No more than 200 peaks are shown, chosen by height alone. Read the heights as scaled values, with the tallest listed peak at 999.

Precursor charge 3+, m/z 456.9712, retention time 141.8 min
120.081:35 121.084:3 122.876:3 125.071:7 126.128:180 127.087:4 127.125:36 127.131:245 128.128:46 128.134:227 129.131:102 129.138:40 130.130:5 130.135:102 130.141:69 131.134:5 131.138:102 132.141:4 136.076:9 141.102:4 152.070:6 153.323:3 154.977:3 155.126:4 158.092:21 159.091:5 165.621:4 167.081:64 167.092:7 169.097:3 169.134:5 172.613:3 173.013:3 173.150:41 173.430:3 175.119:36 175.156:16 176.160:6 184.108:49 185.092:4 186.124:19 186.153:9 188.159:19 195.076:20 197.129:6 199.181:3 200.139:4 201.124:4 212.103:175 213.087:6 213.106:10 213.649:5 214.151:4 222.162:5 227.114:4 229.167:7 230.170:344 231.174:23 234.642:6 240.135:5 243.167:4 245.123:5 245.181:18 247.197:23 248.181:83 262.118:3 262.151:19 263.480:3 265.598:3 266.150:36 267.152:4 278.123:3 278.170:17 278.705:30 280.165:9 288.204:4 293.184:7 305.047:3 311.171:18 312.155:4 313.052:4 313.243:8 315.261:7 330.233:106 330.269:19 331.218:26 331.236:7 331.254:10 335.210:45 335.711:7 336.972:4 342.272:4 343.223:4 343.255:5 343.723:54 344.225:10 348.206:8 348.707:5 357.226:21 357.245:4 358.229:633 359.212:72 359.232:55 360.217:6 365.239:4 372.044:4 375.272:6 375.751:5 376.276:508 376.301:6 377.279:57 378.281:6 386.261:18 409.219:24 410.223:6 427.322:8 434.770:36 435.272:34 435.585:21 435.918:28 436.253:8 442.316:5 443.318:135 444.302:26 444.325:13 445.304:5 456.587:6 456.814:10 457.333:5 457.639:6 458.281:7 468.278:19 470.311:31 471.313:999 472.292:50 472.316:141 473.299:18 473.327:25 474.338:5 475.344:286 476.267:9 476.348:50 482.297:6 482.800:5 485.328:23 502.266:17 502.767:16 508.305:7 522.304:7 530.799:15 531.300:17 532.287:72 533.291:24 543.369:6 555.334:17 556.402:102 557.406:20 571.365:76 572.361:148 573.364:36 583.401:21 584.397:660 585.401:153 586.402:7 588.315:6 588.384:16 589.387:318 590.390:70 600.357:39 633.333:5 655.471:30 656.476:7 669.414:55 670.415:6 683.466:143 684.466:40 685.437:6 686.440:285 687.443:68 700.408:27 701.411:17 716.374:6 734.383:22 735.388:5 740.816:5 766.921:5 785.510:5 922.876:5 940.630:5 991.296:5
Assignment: (tmt)-QLIVPNVK(tmt), probability 99%
PTMs: a TMT 6/10/11-plex tag on the N-terminus and a TMT 6/10/11-plex tag on K8; Molecular formula: C58[13C]8H115N13[15N]2O15; Precursor mass error: +0.8 ppm; Share of listed intensity explained: 79%; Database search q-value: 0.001; Source protein: AP-3 complex subunit beta-1 (AP3B1, O00203); Position in protein: 579-586; Protein's organism: Homo sapiens; Stretches of unproven order: none
Peak identities:
tag reporter: 126.128
tag reporter: 127.125
tag reporter: 127.131
tag reporter: 128.128
tag reporter: 128.134
tag reporter: 129.131
tag reporter: 129.138
tag reporter: 130.130
tag reporter: 130.135
tag reporter: 130.141
tag reporter: 131.134
tag reporter: 131.138
tag reporter isotope: 132.141
internal VP-CO: 169.134
internal PN-CO: 184.108
internal VP: 197.129
internal PN: 212.103
internal PN isotope: 213.106
tag ion: 230.170
tag ion isotope: 231.174
internal VPN: 311.171
a1: 330.233
a1 isotope: 331.236
y4-NH3++: 335.210
y4-NH3++ isotope: 335.711
y4++: 343.723
y4++ isotope: 344.225
b1: 358.229
b1 isotope: 359.232
y1: 376.276
y1 isotope: 377.279
y1 2nd isotope: 378.281
a2: 443.318
a2 isotope: 444.325
y2-H2O: 457.333
b2: 471.313
b2 isotope: 472.316
y2: 475.344
y2 isotope: 476.348
a3: 556.402
a3 isotope: 557.406
y3-NH3: 572.361
y3-NH3 isotope: 573.364
b3: 584.397
b3 isotope: 585.401
b3 2nd isotope: 586.402
y3: 589.387
y3 isotope: 590.390
a4: 655.471
a4 isotope: 656.476
y4-NH3: 669.414
y4-NH3 isotope: 670.415
b4: 683.466
b4 isotope: 684.466
y4: 686.440
y4 isotope: 687.443
y5: 785.510

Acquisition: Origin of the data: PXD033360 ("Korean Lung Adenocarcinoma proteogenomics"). The sample is from Homo sapiens. The sample: material: lung tissue; clinical group: never-smoker lung adenocarcinoma without EGFR or ALK alteration; extract: tryptic peptides, high-pH reversed-phase fraction, global proteome; fraction: 23. The protease here was trypsin. Setup: Q Exactive, HCD.